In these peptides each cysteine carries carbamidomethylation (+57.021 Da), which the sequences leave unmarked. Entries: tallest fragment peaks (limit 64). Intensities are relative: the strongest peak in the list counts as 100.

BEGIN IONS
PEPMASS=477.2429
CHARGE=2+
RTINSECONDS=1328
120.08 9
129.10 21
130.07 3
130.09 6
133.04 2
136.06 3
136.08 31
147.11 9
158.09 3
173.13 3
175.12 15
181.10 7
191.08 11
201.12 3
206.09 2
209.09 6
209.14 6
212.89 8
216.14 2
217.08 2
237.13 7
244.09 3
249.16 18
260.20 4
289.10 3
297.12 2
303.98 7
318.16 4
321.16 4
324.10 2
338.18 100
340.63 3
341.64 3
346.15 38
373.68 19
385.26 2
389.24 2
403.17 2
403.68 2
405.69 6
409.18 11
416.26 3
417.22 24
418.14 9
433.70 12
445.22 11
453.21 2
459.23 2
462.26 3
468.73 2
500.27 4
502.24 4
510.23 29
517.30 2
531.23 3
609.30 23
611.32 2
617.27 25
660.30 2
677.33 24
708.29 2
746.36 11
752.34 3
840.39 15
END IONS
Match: LYCQELK, 99%
Modifications: only the fixed ones
Formula: C42H68N10O13S
Monoisotopic mass: 952.4688 Da
Precursor error: +2.6 ppm
Bond coverage: 6 of 6
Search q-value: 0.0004
Neutral mass: 952.471 Da
Peak labels: [(147.11, "y1"), (260.20, "y2"), (389.24, "y3"), (517.30, "y4"), (677.33, "y5"), (840.39, "y6"), (129.10, "y1-H2O"), (130.09, "y1-NH3"), (500.27, "y4-NH3"), (660.30, "y5-NH3"), (249.16, "a2"), (468.73, "prec-NH3^2+"), (418.14, "CQE internal"), (531.23, "CQEL internal"), (133.04, "immonium C(cam)"), (136.08, "immonium Y")]

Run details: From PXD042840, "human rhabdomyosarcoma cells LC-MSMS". The analysed material came from Homo sapiens. Sample conditions: run type: blank. Enzyme: trypsin. The measurements used Q Exactive HF as the mass spectrometer and HCD for fragmentation.